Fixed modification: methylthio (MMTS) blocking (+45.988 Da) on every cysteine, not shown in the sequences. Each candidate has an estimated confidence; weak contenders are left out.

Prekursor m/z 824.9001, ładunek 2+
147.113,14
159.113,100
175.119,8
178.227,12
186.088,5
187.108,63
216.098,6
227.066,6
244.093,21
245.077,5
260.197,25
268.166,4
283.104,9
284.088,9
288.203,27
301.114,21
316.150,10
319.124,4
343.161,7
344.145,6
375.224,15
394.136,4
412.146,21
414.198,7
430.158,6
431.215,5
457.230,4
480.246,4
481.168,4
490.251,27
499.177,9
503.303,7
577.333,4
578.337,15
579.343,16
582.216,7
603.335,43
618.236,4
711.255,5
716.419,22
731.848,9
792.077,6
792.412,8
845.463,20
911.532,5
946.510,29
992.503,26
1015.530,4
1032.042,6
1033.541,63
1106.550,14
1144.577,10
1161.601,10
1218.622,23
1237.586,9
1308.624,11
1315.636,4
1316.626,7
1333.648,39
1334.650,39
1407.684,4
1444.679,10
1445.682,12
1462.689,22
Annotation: y1 at 147.113, a2 at 159.113, int GQ at 186.088, b2 at 187.108, int QS at 216.098, int EN[+0.9840]-H2O at 227.066, int EN[+0.9840] at 245.077, y2 at 260.197, int N[+0.9840]GQ at 301.114, b3 at 316.150, int VEN[+0.9840] at 344.145, y3 at 375.224, int EN[+0.9840]GQ at 430.158, int STEI at 431.215, int ILDD at 457.230, y4 at 490.251, y5 at 603.335, y6 at 716.419, y13(2+) at 731.848, y7 at 845.463, y8 at 946.510, y9-H2O at 1015.530, y9 at 1033.541, y10-NH3 at 1144.577, y10 at 1161.601, y11 at 1218.622, y12-H2O at 1315.636, y12-NH3 at 1316.626, y12 at 1333.648, y12+i at 1334.650, y13-H2O at 1444.679, y13-H2O+i at 1445.682, y13 at 1462.689
Suggested sequence: SVEN[+0.9840]GQSTEILDDLK 99%
Elemental formula: C68H113N17O30
Error: +1.0 ppm
Cleavages seen: 13 of 14
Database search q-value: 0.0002
Species: Mus musculus
Measured neutral mass: 1647.786 Da
Residues the ladder does not order: S1-V2

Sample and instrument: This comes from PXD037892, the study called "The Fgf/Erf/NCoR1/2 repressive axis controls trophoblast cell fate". Source organism: Mus musculus. Conditions of this sample: strain: TSGFP trophoblast stem cell line; material: trophoblast stem cells; genotype: Tbl1x-3xFlag overexpression; treatment: PD0325901; dose: 3 µM; extract: anti-FLAG co-immunoprecipitation of nuclear extract, on-bead digest; method: Orbitrap Fusion Lumos. Proteins were digested with trypsin. The spectra were recorded with HCD fragmentation.